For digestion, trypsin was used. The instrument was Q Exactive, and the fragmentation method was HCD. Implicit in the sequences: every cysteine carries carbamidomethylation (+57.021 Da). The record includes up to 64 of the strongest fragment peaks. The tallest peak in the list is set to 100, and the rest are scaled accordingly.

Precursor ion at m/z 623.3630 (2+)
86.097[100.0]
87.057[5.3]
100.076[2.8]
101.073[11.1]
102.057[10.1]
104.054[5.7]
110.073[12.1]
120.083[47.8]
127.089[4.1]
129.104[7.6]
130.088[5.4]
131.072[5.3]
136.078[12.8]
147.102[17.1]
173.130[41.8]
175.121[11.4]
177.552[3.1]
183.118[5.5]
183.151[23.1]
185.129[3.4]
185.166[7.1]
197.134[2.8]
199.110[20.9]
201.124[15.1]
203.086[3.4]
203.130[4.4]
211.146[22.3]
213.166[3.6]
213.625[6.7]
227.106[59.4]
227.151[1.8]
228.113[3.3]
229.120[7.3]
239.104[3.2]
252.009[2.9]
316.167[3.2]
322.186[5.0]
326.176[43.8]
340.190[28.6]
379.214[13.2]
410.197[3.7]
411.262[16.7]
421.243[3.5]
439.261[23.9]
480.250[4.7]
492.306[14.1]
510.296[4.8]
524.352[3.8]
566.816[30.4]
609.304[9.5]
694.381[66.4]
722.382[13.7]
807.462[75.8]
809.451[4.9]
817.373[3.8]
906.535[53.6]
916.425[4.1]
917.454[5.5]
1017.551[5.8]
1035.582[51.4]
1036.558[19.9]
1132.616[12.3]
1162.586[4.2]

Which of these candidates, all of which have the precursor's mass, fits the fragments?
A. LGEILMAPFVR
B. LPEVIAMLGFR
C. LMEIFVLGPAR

Answer: B
For the b and y ions, the match counts are 3 for A, 11 for B and 3 for C.

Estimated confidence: near certain
Peak labels:
- 86.097: imm L/I
- 102.057: imm E
- 104.054: imm M
- 120.083: imm F
- 175.121: y1
- 183.151: a2
- 185.129: IA internal
- 199.110: PE-CO internal
- 201.124: EV-CO internal
- 203.086: AM internal
- 211.146: b2
- 227.106: PE internal
- 229.120: EV internal
- 322.186: y2
- 326.176: PEV internal
- 340.190: b3
- 379.214: y3
- 411.262: a4
- 439.261: b4
- 492.306: y4
- 510.296: PEVIA internal
- 566.816: y10++
- 694.381: y6
- 807.462: y7
- 906.535: y8
- 1035.582: y9